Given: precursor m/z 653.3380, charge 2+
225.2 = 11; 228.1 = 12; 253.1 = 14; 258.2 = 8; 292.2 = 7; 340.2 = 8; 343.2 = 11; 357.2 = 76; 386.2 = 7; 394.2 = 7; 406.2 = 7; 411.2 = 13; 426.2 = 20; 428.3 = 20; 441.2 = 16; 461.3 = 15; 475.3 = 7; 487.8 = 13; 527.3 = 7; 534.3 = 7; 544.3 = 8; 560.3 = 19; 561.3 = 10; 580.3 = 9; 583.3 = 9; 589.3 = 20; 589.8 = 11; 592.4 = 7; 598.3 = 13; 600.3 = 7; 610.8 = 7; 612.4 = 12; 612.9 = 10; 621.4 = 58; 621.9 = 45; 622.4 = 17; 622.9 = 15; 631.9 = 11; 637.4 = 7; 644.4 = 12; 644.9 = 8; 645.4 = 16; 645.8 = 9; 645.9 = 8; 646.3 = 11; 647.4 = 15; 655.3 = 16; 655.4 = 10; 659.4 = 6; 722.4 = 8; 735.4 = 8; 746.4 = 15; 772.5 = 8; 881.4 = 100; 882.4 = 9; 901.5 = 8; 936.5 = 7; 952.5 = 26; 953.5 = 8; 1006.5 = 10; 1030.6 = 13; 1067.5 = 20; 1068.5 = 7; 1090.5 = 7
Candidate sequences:
#1 KM(ox)EELVVENAK [99%]
PTMs: oxidation on M2 | Calculated mass: 1304.6646 Da | Precursor error: -2.4 ppm | Matched intensity: 18% | Backbone bonds with an ion: 8 of 10 | Protein match: Glyoxylate reductase 1 (GOR1, P53839) | Species: Saccharomyces cerevisiae | Neutral mass: 1304.661 Da
What each peak is: 589.3: y10²⁺ | 560.3: y5 | 746.4: b6 | 647.4: b5 | 461.3: y4 | 487.8: b8²⁺ | 1030.6: y9 | 644.4: prec-H2O²⁺ | 580.3: b10²⁺ or y10-H2O²⁺ | 258.2: b2-H2O | 772.5: y7 | 901.5: y8 | 534.3: b4 | 659.4: y6

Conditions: Species of origin: Saccharomyces cerevisiae. Sample conditions: strain: BY4741; material: isolated vacuoles; genotype: wild type; time: stationary phase. The proteins had been digested by trypsin. MS2 resolution: low (0.5 m/z tolerance).